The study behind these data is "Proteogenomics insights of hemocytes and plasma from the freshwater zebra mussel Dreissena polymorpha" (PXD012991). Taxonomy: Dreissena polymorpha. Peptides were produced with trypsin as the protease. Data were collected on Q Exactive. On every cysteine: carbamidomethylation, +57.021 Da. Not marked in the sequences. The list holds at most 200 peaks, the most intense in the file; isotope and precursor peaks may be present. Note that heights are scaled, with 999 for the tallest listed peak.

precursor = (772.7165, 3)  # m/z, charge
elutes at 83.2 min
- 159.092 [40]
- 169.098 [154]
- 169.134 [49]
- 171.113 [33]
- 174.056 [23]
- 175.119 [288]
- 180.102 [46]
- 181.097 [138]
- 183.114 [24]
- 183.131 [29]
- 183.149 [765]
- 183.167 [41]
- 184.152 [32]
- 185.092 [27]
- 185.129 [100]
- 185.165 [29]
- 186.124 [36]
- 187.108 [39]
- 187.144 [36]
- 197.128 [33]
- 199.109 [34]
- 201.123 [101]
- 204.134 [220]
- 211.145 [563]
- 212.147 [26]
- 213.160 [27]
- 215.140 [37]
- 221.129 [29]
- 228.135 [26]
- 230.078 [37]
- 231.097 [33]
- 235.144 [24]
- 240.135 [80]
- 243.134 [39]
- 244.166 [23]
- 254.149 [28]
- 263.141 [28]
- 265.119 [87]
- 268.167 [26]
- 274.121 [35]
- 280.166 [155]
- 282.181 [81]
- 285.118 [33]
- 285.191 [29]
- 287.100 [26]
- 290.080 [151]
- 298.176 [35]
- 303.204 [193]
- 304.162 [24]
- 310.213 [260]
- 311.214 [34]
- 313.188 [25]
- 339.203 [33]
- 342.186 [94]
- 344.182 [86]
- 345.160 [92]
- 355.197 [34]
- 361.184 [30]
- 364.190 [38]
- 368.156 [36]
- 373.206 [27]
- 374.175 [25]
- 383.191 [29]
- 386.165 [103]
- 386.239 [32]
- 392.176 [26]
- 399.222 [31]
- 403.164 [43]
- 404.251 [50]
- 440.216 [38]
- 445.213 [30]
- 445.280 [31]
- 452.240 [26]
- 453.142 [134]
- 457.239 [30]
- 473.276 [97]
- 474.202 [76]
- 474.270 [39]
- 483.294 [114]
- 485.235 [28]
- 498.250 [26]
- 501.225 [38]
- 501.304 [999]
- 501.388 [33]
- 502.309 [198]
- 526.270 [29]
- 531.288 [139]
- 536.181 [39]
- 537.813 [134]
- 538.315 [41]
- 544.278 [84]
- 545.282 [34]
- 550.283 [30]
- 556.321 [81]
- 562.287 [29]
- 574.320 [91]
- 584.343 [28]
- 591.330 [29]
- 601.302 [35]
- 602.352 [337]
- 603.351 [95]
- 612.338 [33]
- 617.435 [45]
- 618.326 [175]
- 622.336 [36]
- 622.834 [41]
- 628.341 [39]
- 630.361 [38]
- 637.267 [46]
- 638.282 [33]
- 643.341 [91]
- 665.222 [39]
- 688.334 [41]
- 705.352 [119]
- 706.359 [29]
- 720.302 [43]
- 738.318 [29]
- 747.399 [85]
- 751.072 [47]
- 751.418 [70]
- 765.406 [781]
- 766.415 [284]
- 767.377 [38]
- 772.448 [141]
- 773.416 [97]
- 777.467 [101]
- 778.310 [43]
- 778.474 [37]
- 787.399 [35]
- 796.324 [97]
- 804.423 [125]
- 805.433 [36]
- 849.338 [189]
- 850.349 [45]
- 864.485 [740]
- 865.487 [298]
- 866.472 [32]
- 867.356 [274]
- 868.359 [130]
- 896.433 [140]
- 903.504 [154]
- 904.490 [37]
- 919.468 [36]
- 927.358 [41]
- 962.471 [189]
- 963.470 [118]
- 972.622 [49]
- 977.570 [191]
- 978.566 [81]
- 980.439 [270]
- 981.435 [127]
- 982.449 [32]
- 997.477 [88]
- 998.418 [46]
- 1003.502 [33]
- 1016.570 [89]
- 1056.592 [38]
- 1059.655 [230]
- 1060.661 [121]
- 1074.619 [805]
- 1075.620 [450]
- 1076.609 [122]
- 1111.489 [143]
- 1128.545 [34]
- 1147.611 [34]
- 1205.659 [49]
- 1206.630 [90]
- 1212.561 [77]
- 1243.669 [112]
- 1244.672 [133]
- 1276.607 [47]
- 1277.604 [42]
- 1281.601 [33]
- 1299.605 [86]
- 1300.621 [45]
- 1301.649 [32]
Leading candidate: ALCEYTELMMPIVYTPTVGK
Chance of being right: 99%
Not ruled out: nothing close
Molecular formula: C104H166N22O31S3
Precursor mass error: +1.1 ppm
Explained intensity: 57%
Cleavages seen: 16 of 19
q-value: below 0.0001
Protein's organism: Dreissena polymorpha
Order not shown by the fragments: A1-L2, V13-Y14, G19-K20
Fragment matches:
171.113 int. TP-CO
181.097 int. TP-H2O
183.114 int. TV-H2O
183.149 int. PI-CO
184.152 int. PI-CO isotope
185.129 b2
185.165 int. IV-CO
186.124 y2-H2O
187.108 y2-NH3
199.109 int. TP
201.123 int. TV
204.134 y2
211.145 int. PI
212.147 int. PI isotope
213.160 int. IV
215.140 int. EL-CO
231.097 int. TE
235.144 int. VY-CO
243.134 int. EL
263.141 int. VY
265.119 int. YT
274.121 int. LC
280.166 int. PTV-H2O
285.191 y3-H2O
290.080 int. CE
298.176 int. PTV
303.204 y3
310.213 int. PIV
311.214 int. PIV isotope
342.186 int. MPI
344.182 int. TEL
345.160 b3
355.197 int. PTVG
364.190 int. VYT
374.175 int. ELM
386.239 y4-H2O
399.222 int. TPTV
403.164 int. LCE
404.251 y4
453.142 int. CEY
473.276 int. PIVY
474.202 b4
483.294 y5-H2O
501.304 y5
502.309 y5 isotope
537.813 y10++
538.315 y10++ isotope
584.343 y6-H2O
602.352 y6
603.351 y6 isotope
637.267 b5
720.302 b6-H2O
738.318 b6
747.399 y7-H2O
849.338 b7-H2O
850.349 b7-H2O isotope
864.485 y8
865.487 y8 isotope
867.356 b7
868.359 b7 isotope
977.570 y9
978.566 y9 isotope
980.439 b8
981.435 b8 isotope
1074.619 y10
1075.620 y10 isotope
1111.489 b9
1205.659 y11
Probably mixed in: KDLYANVVLSGGTTMFSGIADR (3+), giving y1 175.119, y3 361.184, y4 474.270, y5 531.288, b7 804.423, y8 896.433, y9 997.477, y13 1299.605